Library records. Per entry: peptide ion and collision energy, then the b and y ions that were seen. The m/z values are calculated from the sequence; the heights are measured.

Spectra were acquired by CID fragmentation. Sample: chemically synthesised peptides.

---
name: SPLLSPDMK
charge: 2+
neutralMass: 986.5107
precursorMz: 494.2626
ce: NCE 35
MZ: [147.113, 185.092, 278.153, 298.176, 393.180, 402.220, 411.260, 450.747, 498.292, 577.265, 690.349, 710.372, 803.433, 841.412]
rel_int: [10, 70, 460, 290, 150, 110, 370, 250, 30, 999, 579, 460, 300, 30]
annotation: ["y1", "b2", "y2", "b3", "y3", "y7^2+", "b4", "y8^2+", "b5", "y5", "y6", "b7", "y7", "b8"]

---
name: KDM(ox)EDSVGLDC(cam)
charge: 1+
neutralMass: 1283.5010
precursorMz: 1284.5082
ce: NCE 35
MZ: [464.181, 520.207, 563.249, 635.234, 650.281, 722.266, 765.308, 821.335, 878.356, 894.351, 991.440, 1041.386, 1106.467, 1156.413]
rel_int: [10, 20, 10, 290, 40, 50, 20, 290, 50, 10, 290, 70, 999, 20]
annotation: ["y4", "b4", "y5", "b5", "y6", "b6", "y7", "b7", "b8", "y8", "b9", "y9", "b10", "y10"]

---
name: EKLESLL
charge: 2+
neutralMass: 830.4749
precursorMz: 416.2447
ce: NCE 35
MZ: [132.102, 245.186, 332.218, 350.697, 371.229, 461.261, 500.271, 574.345, 587.304, 700.388]
rel_int: [553, 184, 353, 369, 15, 61, 61, 92, 215, 999]
annotation: ["y1", "y2", "y3", "b6^2+", "b3", "y4", "b4", "y5", "b5", "b6"]

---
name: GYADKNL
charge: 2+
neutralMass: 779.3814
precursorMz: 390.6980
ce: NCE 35
MZ: [132.102, 221.092, 280.656, 292.129, 362.187, 374.240, 407.156, 489.267, 535.251, 560.304, 649.294]
rel_int: [20, 370, 10, 120, 30, 70, 30, 230, 30, 999, 80]
annotation: ["y1", "b2", "y5^2+", "b3", "y6^2+", "y3", "b4", "y4", "b5", "y5", "b6"]

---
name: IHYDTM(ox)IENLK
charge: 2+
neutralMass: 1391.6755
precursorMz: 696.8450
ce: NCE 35
MZ: [251.150, 260.197, 374.240, 382.205, 389.165, 414.214, 432.728, 445.707, 490.242, 503.282, 510.229, 529.241, 567.250, 616.366, 623.792, 630.288, 640.303, 763.402, 777.324, 864.450, 890.408, 979.477, 1019.450, 1133.493, 1142.540, 1246.577]
rel_int: [340, 22, 66, 22, 11, 143, 22, 11, 44, 55, 22, 77, 66, 44, 88, 33, 680, 33, 66, 110, 66, 263, 88, 33, 999, 44]
annotation: ["b2", "y2", "y3", "y6^2+", "b6^2+", "b3", "y7^2+", "b7^2+", "y8^2+", "y4", "b8^2+", "b4", "b9^2+", "y5", "b10^2+", "b5", "y10^2+", "y6", "b6", "y7", "b7", "y8", "b8", "b9", "y9", "b10"]

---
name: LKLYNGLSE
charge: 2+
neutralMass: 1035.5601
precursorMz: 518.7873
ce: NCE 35
MZ: [148.060, 235.092, 242.186, 259.670, 316.692, 348.177, 355.270, 401.745, 405.198, 445.261, 462.245, 632.377, 682.304, 689.398, 795.388, 802.482, 889.514, 923.483]
rel_int: [60, 729, 280, 50, 50, 50, 120, 40, 280, 150, 350, 220, 140, 60, 609, 999, 529, 40]
annotation: ["y1", "y2", "b2", "b4^2+", "b5^2+", "y3", "b3", "b7^2+", "y4", "b8^2+", "y8^2+", "b5", "y6", "b6", "y7", "b7", "b8", "y8"]

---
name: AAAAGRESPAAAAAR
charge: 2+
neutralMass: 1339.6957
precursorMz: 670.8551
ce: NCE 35
MZ: [214.119, 246.156, 285.156, 317.193, 342.177, 388.230, 406.206, 422.220, 441.725, 459.267, 477.244, 498.278, 512.762, 528.781, 530.305, 548.281, 564.299, 583.799, 599.818, 627.321, 635.337, 714.353, 811.406, 843.432, 882.443, 953.480, 999.533, 1024.517, 1095.554, 1166.591]
rel_int: [100, 40, 70, 80, 20, 120, 70, 20, 150, 90, 220, 250, 200, 140, 40, 50, 70, 30, 220, 999, 150, 869, 90, 569, 220, 250, 20, 230, 290, 619]
annotation: ["b3", "y2", "b4", "y3", "b5", "y4", "b9^2+", "y9^2+", "b10^2+", "y5", "b11^2+", "b6", "b12^2+", "y11^2+", "y6", "b13^2+", "y12^2+", "b14^2+", "y13^2+", "b7", "y14^2+", "b8", "b9", "y9", "b10", "b11", "y10", "b12", "b13", "b14"]

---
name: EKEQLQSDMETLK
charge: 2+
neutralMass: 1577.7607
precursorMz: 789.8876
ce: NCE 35
MZ: [258.145, 361.245, 387.187, 479.727, 490.287, 621.328, 628.330, 660.293, 661.319, 725.366, 736.355, 756.389, 823.387, 951.445, 958.448, 1064.529, 1192.588, 1218.531, 1319.578, 1321.630, 1432.662]
rel_int: [67, 200, 333, 133, 133, 533, 133, 333, 200, 400, 266, 133, 999, 932, 266, 666, 400, 200, 133, 533, 133]
annotation: ["b2", "y3", "b3", "b8^2+", "y4", "y5", "b5", "b11^2+", "y11^2+", "y12^2+", "y6", "b6", "y7", "y8", "b8", "y9", "y10", "b10", "b11", "y11", "b12"]

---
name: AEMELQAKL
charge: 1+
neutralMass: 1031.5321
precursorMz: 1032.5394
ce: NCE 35
MZ: [331.234, 332.127, 459.293, 461.170, 572.377, 574.254, 701.419, 702.313, 773.350, 832.460, 901.445]
rel_int: [20, 80, 130, 200, 270, 290, 110, 350, 999, 430, 180]
annotation: ["y3", "b3", "y4", "b4", "y5", "b5", "y6", "b6", "b7", "y7", "b8"]

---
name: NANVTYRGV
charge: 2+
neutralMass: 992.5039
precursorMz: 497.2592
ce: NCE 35
MZ: [175.108, 186.087, 300.130, 331.209, 399.199, 404.719, 410.209, 438.720, 440.238, 595.320, 663.310, 694.388, 808.431, 819.411, 876.432]
rel_int: [60, 40, 120, 90, 330, 70, 60, 340, 100, 999, 30, 230, 60, 200, 40]
annotation: ["y2", "b2", "b3", "y3", "b4", "y7^2+", "b7^2+", "b8^2+", "y8^2+", "y5", "b6", "y6", "y7", "b7", "b8"]